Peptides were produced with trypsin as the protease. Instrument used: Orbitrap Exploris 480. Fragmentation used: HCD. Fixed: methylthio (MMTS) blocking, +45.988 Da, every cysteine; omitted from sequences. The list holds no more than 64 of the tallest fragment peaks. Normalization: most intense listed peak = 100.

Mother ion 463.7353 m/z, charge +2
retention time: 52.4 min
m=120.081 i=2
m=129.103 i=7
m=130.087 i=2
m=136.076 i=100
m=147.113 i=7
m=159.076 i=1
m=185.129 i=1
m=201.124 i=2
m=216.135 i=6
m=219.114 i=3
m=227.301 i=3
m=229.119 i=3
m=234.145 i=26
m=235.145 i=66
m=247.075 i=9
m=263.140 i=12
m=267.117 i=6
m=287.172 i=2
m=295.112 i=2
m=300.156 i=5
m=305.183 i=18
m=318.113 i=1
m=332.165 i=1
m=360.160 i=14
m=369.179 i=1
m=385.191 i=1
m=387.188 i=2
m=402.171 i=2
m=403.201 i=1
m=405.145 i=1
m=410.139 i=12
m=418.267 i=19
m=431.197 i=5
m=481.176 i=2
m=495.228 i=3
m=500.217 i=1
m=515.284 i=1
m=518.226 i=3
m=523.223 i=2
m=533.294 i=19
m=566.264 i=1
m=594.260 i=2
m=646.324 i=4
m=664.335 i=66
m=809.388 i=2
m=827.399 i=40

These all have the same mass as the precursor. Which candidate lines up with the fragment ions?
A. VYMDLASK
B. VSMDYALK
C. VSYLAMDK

A; VYMDLASK. Matched b and y fragment ions: 8 for A, 2 for B and 2 for C.

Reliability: confident, 99%
Peak identities: 129.103 y1-H2O | 130.087 y1-NH3 | 136.076 imm. Y | 147.113 y1 | 159.076 internal-AS | 185.129 internal-LA | 201.124 y4-NH3²⁺ | 216.135 y2-H2O | 229.119 internal-DL | 234.145 y2 | 235.145 a2 | 247.075 internal-MD | 263.140 b2 | 267.117 internal-YM-CO | 287.172 y3-H2O | 295.112 internal-YM | 300.156 internal-DLA | 305.183 y3 | 360.160 internal-MDL | 387.188 internal-DLAS | 410.139 internal-YMD | 418.267 y4 | 431.197 internal-MDLA | 515.284 y5-H2O | 523.223 internal-YMDL | 533.294 y5 | 646.324 y6-H2O | 664.335 y6 | 809.388 y7-H2O | 827.399 y7